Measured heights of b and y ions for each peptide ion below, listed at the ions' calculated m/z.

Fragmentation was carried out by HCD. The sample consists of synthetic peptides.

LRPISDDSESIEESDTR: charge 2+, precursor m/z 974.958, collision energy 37
m/z 175.119: 11 [y(1)]
m/z 270.192: 15 [b(2)]
m/z 276.167: 100 [y(2)]
m/z 478.226: 10 [y(4)]
m/z 607.268: 6 [y(5)]
m/z 682.388: 18 [b(6)]
m/z 736.311: 2 [y(6)]
m/z 797.415: 22 [b(7)]
m/z 849.395: 2 [y(7)]
m/z 936.427: 5 [y(8)]
m/z 1013.490: 4 [b(9)]
m/z 1065.469: 3 [y(9)]
m/z 1100.522: 4 [b(10)]
m/z 1152.501: 14 [y(10)]
m/z 1213.606: 3 [b(11)]
m/z 1267.528: 7 [y(11)]
m/z 1342.649: 4 [b(12)]
m/z 1469.587: 9 [y(13)]
m/z 1582.672: 3 [y(14)]
m/z 1673.750: 15 [b(15)]
m/z 1679.724: 9 [y(15)]

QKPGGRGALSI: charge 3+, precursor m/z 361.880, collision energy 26
m/z 132.102: 100 [y(1)]
m/z 219.134: 47 [y(2)]
m/z 257.161: 3 [b(2)]
m/z 376.712: 9 [b(8) 2+]
m/z 414.240: 3 [y(9) 2+]
m/z 433.254: 25 [b(9) 2+]
m/z 468.257: 81 [b(5)]
m/z 476.770: 25 [b(10) 2+]
m/z 752.416: 3 [b(8)]
m/z 827.473: 6 [y(9)]
m/z 865.500: 2 [b(9)]

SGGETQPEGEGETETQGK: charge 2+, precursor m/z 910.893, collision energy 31
m/z 145.061: 2 [b(2)]
m/z 147.113: 1 [y(1)]
m/z 202.082: 7 [b(3)]
m/z 204.134: 6 [y(2)]
m/z 331.125: 18 [b(4)]
m/z 332.193: 4 [y(3)]
m/z 432.173: 10 [b(5)]
m/z 433.241: 8 [y(4)]
m/z 560.231: 11 [b(6)]
m/z 562.283: 5 [y(5)]
m/z 631.281: 9 [y(12) 2+]
m/z 657.284: 1 [b(7)]
m/z 663.331: 10 [y(6)]
m/z 786.326: 3 [b(8)]
m/z 792.373: 3 [y(7)]
m/z 849.395: 16 [y(8)]
m/z 972.391: 2 [b(10)]
m/z 978.437: 3 [y(9)]
m/z 1035.459: 19 [y(10)]
m/z 1164.501: 5 [y(11)]
m/z 1261.554: 100 [y(12)]
m/z 1389.613: 3 [y(13)]
m/z 1490.661: 3 [y(14)]

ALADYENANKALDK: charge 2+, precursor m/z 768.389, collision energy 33
m/z 147.113: 25 [y(1)]
m/z 185.128: 100 [b(2)]
m/z 256.166: 17 [b(3)]
m/z 262.140: 47 [y(2)]
m/z 371.193: 25 [b(4)]
m/z 375.224: 18 [y(3)]
m/z 437.243: 3 [y(8) 2+]
m/z 446.261: 24 [y(4)]
m/z 501.764: 4 [y(9) 2+]
m/z 534.256: 6 [b(5)]
m/z 574.356: 13 [y(5)]
m/z 583.296: 30 [y(10) 2+]
m/z 640.810: 27 [y(11) 2+]
m/z 663.298: 4 [b(6)]
m/z 676.328: 65 [y(12) 2+]
m/z 688.399: 18 [y(6)]
m/z 732.870: 17 [y(13) 2+]
m/z 759.436: 25 [y(7)]
m/z 777.341: 3 [b(7)]
m/z 848.378: 6 [b(8)]
m/z 873.479: 40 [y(8)]
m/z 962.421: 2 [b(9)]
m/z 1002.521: 44 [y(9)]
m/z 1090.516: 7 [b(10)]
m/z 1161.553: 8 [b(11)]
m/z 1165.585: 29 [y(10)]
m/z 1274.638: 6 [b(12)]
m/z 1280.612: 30 [y(11)]
m/z 1351.649: 33 [y(12)]
m/z 1389.664: 5 [b(13)]

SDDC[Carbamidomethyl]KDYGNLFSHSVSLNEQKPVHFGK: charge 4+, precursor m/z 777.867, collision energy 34
m/z 147.113: 30 [y(1)]
m/z 203.066: 20 [b(2)]
m/z 204.134: 45 [y(2)]
m/z 318.093: 21 [b(3)]
m/z 342.695: 8 [y(6) 2+]
m/z 351.203: 44 [y(3)]
m/z 478.124: 11 [b(4)]
m/z 488.262: 38 [y(4)]
m/z 528.190: 7 [b(9) 2+]
m/z 569.637: 9 [y(15) 3+]
m/z 584.732: 6 [b(10) 2+]
m/z 587.330: 6 [y(5)]
m/z 647.671: 6 [y(17) 3+]
m/z 684.383: 100 [y(6)]
m/z 692.373: 8 [y(12) 2+]
m/z 721.246: 17 [b(6)]
m/z 742.387: 13 [y(20) 3+]
m/z 785.423: 21 [y(14) 2+]
m/z 812.478: 18 [y(7)]
m/z 813.828: 10 [b(14) 2+]
m/z 853.952: 9 [y(15) 2+]
m/z 897.468: 12 [y(16) 2+]
m/z 906.878: 10 [b(16) 2+]
m/z 1020.442: 11 [b(18) 2+]
m/z 1055.373: 17 [b(9)]
m/z 1168.458: 13 [b(10)]

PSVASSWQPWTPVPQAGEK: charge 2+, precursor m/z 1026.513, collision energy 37
m/z 147.113: 4 [y(1)]
m/z 185.092: 17 [b(2)]
m/z 276.155: 1 [y(2)]
m/z 284.160: 12 [b(3)]
m/z 333.177: 6 [y(3)]
m/z 355.198: 13 [b(4)]
m/z 404.214: 21 [y(4)]
m/z 442.230: 4 [b(5)]
m/z 529.262: 2 [b(6)]
m/z 532.273: 4 [y(5)]
m/z 629.325: 100 [y(6)]
m/z 669.346: 3 [y(12) 2+]
m/z 715.341: 1 [b(7)]
m/z 728.394: 2 [y(7)]
m/z 825.446: 24 [y(8)]
m/z 843.400: 3 [b(8)]
m/z 926.494: 7 [y(9)]
m/z 1112.573: 2 [y(10)]
m/z 1209.626: 14 [y(11)]

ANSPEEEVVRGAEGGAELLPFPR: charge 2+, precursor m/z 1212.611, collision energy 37
m/z 175.119: 40 [y(1)]
m/z 186.087: 22 [b(2)]
m/z 272.172: 57 [y(2)]
m/z 273.119: 14 [b(3)]
m/z 419.240: 10 [y(3)]
m/z 516.293: 94 [y(4)]
m/z 620.302: 12 [b(12) 2+]
m/z 629.377: 37 [y(5)]
m/z 735.397: 9 [y(14) 2+]
m/z 742.461: 68 [y(6)]
m/z 784.931: 16 [y(15) 2+]
m/z 834.465: 38 [y(16) 2+]
m/z 841.884: 12 [b(17) 2+]
m/z 898.986: 71 [y(17) 2+]
m/z 955.437: 9 [b(9)]
m/z 963.508: 61 [y(18) 2+]
m/z 999.562: 13 [y(9)]
m/z 1056.584: 84 [y(10)]
m/z 1076.555: 35 [y(20) 2+]
m/z 1111.538: 33 [b(10)]
m/z 1120.071: 22 [y(21) 2+]
m/z 1185.626: 19 [y(11)]
m/z 1239.596: 15 [b(12)]
m/z 1256.663: 16 [y(12)]
m/z 1313.685: 100 [y(13)]
m/z 1368.639: 40 [b(13)]
m/z 1682.762: 34 [b(17)]
m/z 1795.846: 13 [b(18)]
m/z 1908.930: 27 [b(19)]

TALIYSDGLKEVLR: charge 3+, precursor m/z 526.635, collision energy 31
m/z 173.092: 35 [b(2)]
m/z 175.119: 5 [y(1)]
m/z 286.176: 16 [b(3)]
m/z 288.203: 2 [y(2)]
m/z 322.708: 1 [y(5) 2+]
m/z 379.250: 1 [y(6) 2+]
m/z 387.271: 4 [y(3)]
m/z 399.260: 1 [b(4)]
m/z 407.761: 8 [y(7) 2+]
m/z 465.274: 6 [y(8) 2+]
m/z 508.790: 23 [y(9) 2+]
m/z 516.314: 8 [y(4)]
m/z 590.322: 100 [y(10) 2+]
m/z 644.409: 11 [y(5)]
m/z 646.864: 50 [y(11) 2+]
m/z 703.406: 36 [y(12) 2+]
m/z 738.925: 5 [y(13) 2+]
m/z 757.493: 2 [y(6)]
m/z 814.515: 10 [y(7)]
m/z 929.541: 7 [y(8)]
m/z 1016.573: 17 [y(9)]
m/z 1179.637: 12 [y(10)]
m/z 1292.721: 1 [y(11)]

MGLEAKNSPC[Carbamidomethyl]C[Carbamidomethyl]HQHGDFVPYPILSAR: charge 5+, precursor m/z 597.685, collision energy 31
m/z 175.119: 8 [y(1)]
m/z 189.069: 5 [b(2)]
m/z 223.640: 1 [y(4) 2+]
m/z 246.156: 3 [y(2)]
m/z 302.153: 4 [b(3)]
m/z 328.708: 58 [y(6) 2+]
m/z 333.188: 27 [y(3)]
m/z 410.240: 1 [y(7) 2+]
m/z 416.205: 1 [b(8) 2+]
m/z 431.196: 2 [b(4)]
m/z 446.272: 100 [y(4)]
m/z 458.766: 3 [y(8) 2+]
m/z 502.233: 2 [b(5)]
m/z 550.903: 1 [b(14) 3+]
m/z 559.356: 37 [y(5)]
m/z 569.910: 1 [b(15) 3+]
m/z 608.252: 43 [b(16) 3+]
m/z 630.328: 2 [b(6)]
m/z 656.409: 99 [y(6)]
m/z 657.275: 67 [b(17) 3+]
m/z 690.298: 27 [b(18) 3+]
m/z 722.649: 6 [b(19) 3+]
m/z 744.371: 1 [b(7)]
m/z 757.321: 1 [b(13) 2+]
m/z 777.003: 1 [b(20) 3+]
m/z 819.472: 3 [y(7)]
m/z 825.850: 2 [b(14) 2+]
m/z 831.403: 2 [b(8)]
m/z 911.875: 13 [b(16) 2+]
m/z 916.525: 6 [y(8)]
m/z 985.409: 25 [b(17) 2+]
m/z 1034.943: 37 [b(18) 2+]
m/z 1165.001: 1 [b(20) 2+]

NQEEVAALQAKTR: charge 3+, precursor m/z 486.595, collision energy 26
m/z 175.119: 25 [y(1)]
m/z 243.109: 35 [b(2)]
m/z 302.182: 9 [y(5) 2+]
m/z 358.724: 13 [y(6) 2+]
m/z 394.243: 29 [y(7) 2+]
m/z 429.761: 99 [y(8) 2+]
m/z 479.296: 63 [y(9) 2+]
m/z 543.817: 100 [y(10) 2+]
m/z 603.357: 20 [y(5)]
m/z 608.338: 93 [y(11) 2+]
m/z 716.441: 13 [y(6)]
m/z 787.478: 15 [y(7)]
m/z 858.516: 14 [y(8)]

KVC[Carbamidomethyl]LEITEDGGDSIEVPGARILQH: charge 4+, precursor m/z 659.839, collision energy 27
m/z 156.077: 100 [y(1)]
m/z 422.733: 8 [b(7) 2+]
m/z 446.262: 24 [y(8) 2+]
m/z 495.796: 13 [y(9) 2+]
m/z 501.285: 6 [b(4)]
m/z 560.317: 31 [y(10) 2+]
m/z 573.279: 5 [b(10) 2+]
m/z 616.859: 12 [y(11) 2+]
m/z 630.328: 18 [b(5)]
m/z 717.889: 9 [y(13) 2+]
m/z 743.412: 32 [b(6)]
m/z 746.399: 19 [y(14) 2+]
m/z 774.910: 12 [y(15) 2+]
m/z 832.424: 24 [y(16) 2+]
m/z 844.460: 15 [b(7)]
m/z 891.516: 32 [y(8)]
m/z 896.945: 19 [y(17) 2+]
m/z 1088.529: 6 [b(9)]

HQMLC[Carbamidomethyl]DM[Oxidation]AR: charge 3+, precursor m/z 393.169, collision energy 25
m/z 175.119: 10 [y(1)]
m/z 197.099: 1 [y(3) 2+]
m/z 199.086: 1 [b(3) 2+]
m/z 246.156: 20 [y(2)]
m/z 254.613: 4 [y(4) 2+]
m/z 255.628: 7 [b(4) 2+]
m/z 266.125: 46 [b(2)]
m/z 334.628: 14 [y(5) 2+]
m/z 391.170: 2 [y(6) 2+]
m/z 393.191: 49 [y(3)]
m/z 397.165: 100 [b(3)]
m/z 508.218: 82 [y(4)]
m/z 510.249: 63 [b(4)]
m/z 668.249: 53 [y(5)]
m/z 781.333: 3 [y(6)]
m/z 785.307: 8 [b(6)]

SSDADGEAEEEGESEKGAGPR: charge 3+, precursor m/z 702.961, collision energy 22
m/z 175.071: 21 [b(2)]
m/z 290.098: 27 [b(3)]
m/z 361.135: 24 [b(4)]
m/z 401.214: 9 [y(8) 2+]
m/z 476.162: 25 [b(5)]
m/z 494.246: 19 [y(10) 2+]
m/z 558.768: 21 [y(11) 2+]
m/z 623.289: 41 [y(12) 2+]
m/z 662.226: 13 [b(7)]
m/z 687.810: 98 [y(13) 2+]
m/z 723.329: 86 [y(14) 2+]
m/z 787.850: 27 [y(15) 2+]
m/z 816.361: 96 [y(16) 2+]
m/z 873.874: 100 [y(17) 2+]
m/z 909.393: 50 [y(18) 2+]
m/z 966.906: 77 [y(19) 2+]

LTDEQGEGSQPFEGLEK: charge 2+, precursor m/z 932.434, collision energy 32
m/z 147.113: 6 [y(1)]
m/z 215.139: 11 [b(2)]
m/z 276.155: 9 [y(2)]
m/z 330.166: 12 [b(3)]
m/z 389.239: 5 [y(3)]
m/z 446.261: 36 [y(4)]
m/z 459.209: 12 [b(4)]
m/z 575.304: 19 [y(5)]
m/z 587.267: 6 [b(5)]
m/z 644.289: 3 [b(6)]
m/z 703.333: 2 [y(13) 2+]
m/z 722.372: 6 [y(6)]
m/z 773.331: 3 [b(7)]
m/z 819.425: 100 [y(7)]
m/z 830.353: 1 [b(8)]
m/z 917.385: 2 [b(9)]
m/z 947.483: 4 [y(8)]
m/z 1034.515: 10 [y(9)]
m/z 1045.443: 2 [b(10)]
m/z 1091.537: 37 [y(10)]
m/z 1220.579: 9 [y(11)]
m/z 1277.601: 42 [y(12)]
m/z 1405.659: 5 [y(13)]
m/z 1534.702: 2 [y(14)]
m/z 1649.729: 3 [y(15)]